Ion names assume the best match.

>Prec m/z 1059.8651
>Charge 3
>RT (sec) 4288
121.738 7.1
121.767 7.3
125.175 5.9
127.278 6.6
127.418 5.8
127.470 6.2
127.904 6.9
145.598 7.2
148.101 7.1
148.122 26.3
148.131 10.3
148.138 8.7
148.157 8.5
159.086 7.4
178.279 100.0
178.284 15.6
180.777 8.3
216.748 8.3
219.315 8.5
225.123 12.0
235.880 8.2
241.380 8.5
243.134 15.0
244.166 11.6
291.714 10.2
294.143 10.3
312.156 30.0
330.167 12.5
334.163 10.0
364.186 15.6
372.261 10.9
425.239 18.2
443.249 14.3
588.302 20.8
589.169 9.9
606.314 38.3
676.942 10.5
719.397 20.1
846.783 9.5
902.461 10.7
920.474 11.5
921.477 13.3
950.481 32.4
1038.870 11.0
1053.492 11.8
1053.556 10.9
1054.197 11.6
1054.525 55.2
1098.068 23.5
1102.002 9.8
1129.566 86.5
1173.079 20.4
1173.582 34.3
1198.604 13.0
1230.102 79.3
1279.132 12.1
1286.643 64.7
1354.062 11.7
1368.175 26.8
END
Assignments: b2-H2O (225.123), b2 (243.134), y2 (244.166), b3-H2O (312.156), b3 (330.167), internal-SLY (364.186), y3 (372.261), b4-H2O (425.239), b4 (443.249), b5-H2O (588.302), b5 (606.314), b6 (719.397), b8-H2O (902.461), b8 (920.474), b8+i (921.477), p-NH3³⁺ (1054.197), y21²⁺ (1129.566), y22²⁺ (1173.079), y22²⁺+i (1173.582), y23²⁺ (1230.102), y10 (1286.643), y25²⁺ (1368.175)
Candidate: EISLYINSPGGSITAGM(+15.99)AIYDTM(+15.99)QFIKPK
Match probability: 0.90
Backbone bonds with an ion: 10 of 28
Protein: ATP-dependent Clp protease proteolytic subunit (clpP, P80244)
Species: Bacillus subtilis
Residues whose order the peaks leave open: E1-I2, P9-I19, Y20-I26, P28-K29

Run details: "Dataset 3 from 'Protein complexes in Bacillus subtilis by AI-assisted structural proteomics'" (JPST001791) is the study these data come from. The analysed material came from Bacillus subtilis subsp. subtilis str. 168. enzyme=trypsin. Note that the instrument was Orbitrap Fusion Lumos.